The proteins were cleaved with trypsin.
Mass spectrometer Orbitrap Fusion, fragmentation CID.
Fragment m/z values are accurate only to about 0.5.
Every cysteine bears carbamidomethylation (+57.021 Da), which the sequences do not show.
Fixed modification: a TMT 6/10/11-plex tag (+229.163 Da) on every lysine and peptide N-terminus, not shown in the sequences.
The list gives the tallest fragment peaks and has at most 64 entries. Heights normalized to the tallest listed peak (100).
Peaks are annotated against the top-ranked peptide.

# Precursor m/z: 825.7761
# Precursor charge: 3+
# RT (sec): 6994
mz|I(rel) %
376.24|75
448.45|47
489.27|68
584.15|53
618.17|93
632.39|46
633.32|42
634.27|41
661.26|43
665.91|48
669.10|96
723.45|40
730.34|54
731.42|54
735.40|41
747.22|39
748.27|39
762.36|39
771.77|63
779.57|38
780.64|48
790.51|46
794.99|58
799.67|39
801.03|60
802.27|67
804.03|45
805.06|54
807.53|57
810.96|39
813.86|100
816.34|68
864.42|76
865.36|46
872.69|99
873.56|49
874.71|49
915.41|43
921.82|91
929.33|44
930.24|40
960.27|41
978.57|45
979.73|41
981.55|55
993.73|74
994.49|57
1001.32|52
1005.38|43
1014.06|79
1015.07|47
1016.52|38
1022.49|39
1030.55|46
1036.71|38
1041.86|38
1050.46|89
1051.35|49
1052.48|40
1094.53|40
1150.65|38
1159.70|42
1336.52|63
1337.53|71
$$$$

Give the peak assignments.
376.24: y1, 489.27: y2, 731.42: y4, 915.41: y6, 1016.52: y7, 723.45: y10++, 1001.32: y16++, 618.17: b4, 584.15: b9++, 665.91: b10++, 730.34: b11++, 1050.46: b17++, 929.33: b15++ or y14++

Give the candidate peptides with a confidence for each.
EDGSGQQVHYETLALELK (99%)